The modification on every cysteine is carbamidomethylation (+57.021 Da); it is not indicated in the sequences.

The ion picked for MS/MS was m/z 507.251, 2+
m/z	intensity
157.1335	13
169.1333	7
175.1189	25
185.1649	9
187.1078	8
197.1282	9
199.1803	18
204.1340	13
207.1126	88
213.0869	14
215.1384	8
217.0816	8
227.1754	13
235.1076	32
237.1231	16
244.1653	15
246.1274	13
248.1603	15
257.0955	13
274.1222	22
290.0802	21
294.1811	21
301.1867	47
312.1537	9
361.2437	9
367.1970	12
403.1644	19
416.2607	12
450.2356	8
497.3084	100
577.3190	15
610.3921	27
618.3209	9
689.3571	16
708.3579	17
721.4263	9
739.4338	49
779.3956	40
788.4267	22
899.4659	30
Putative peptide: AYAMSELTK, probability 0.99
Modified residues: none
Calculated monoisotopic mass: 1012.4899 Da
Bonds covered: 5 of 8
Protein match: Dihydroxypropanesulfonate (DHPS) TRAP transporter (hpsK, Q5LVV4)
Order not shown by the fragments: A1-Y2, S5-E6, T8-K9
Ion assignments:
207.1126 a2
235.1076 b2
248.1603 y2
361.2437 y3
577.3190 y5
708.3579 y6
779.3956 y7
Probable co-eluting peptide: LCEIPVGPK [z=2] - y2 244.1653, b2 274.1222, y3 301.1867, b3 403.1644, y5 497.3084, y6 610.3921, y7 739.4338, y8 899.4659

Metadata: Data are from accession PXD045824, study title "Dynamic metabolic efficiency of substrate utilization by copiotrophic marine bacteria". The study covers Alteromonas macleodii and Ruegeria pomeroyi DSS-3. Recorded for this sample: strain: DSS-3; material: cells; medium: glucose + acetate. The protease here was trypsin. Instrument for these spectra: Orbitrap Fusion.